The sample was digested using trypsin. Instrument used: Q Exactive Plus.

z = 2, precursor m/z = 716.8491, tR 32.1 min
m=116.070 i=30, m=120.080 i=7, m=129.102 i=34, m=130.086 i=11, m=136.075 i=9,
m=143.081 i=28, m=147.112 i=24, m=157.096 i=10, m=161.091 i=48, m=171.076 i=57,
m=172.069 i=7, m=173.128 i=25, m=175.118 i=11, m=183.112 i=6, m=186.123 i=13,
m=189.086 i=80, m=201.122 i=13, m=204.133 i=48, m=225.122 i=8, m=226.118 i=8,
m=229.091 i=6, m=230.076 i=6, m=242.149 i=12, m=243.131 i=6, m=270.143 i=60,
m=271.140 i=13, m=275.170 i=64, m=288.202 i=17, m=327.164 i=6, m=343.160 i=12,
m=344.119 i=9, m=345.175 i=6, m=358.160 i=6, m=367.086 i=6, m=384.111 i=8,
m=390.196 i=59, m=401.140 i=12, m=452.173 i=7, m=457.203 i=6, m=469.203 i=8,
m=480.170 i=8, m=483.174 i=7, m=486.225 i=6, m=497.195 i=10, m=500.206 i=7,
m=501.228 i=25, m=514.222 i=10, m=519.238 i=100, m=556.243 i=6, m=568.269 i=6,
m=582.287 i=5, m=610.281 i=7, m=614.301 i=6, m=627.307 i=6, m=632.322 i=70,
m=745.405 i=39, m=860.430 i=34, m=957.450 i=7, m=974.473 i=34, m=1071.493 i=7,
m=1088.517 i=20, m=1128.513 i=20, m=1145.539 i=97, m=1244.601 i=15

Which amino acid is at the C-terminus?
Lysine, K.

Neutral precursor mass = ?
Evaluating 2 × (m/z − 1.00728) gives 1431.684 Da.

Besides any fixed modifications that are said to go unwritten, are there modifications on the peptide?
No, there is none to report.

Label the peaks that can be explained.
y1 at 147.112; y2 at 204.133; y3 at 275.170; y4 at 390.196; y5 at 519.238; y6 at 632.322; y7 at 745.405; y8 at 860.430; y9 at 974.473; y10 at 1088.517; y11 at 1145.539; y12 at 1244.601; b2 at 189.086; b4 at 345.175; y1-H2O at 129.102; y1-NH3 at 130.086; y2-H2O at 186.123; y5-H2O at 501.228; y9-NH3 at 957.450; y10-NH3 at 1071.493; y11-NH3 at 1128.513; b2-H2O at 171.076; b3-H2O at 270.143; b4-H2O at 327.164; a2 at 161.091; internal VG at 157.096; internal GN at 172.069; internal TV-CO at 173.128; internal TV-H2O at 183.112; internal TV at 201.122; internal IE-H2O at 225.122; internal NN at 229.091; internal ND at 230.076; internal IE at 243.131; internal VGN at 271.140; internal NDL at 343.160; internal NND at 344.119; internal IED at 358.160; internal GNND at 401.140; internal NNDL at 457.203

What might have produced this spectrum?
STVGNNDLIEDAGK (prob. 99%)

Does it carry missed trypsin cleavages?
There are none.

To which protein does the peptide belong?
Solute carrier protein 4 family (ptSLC4-2, L8B080), residues 49 to 62.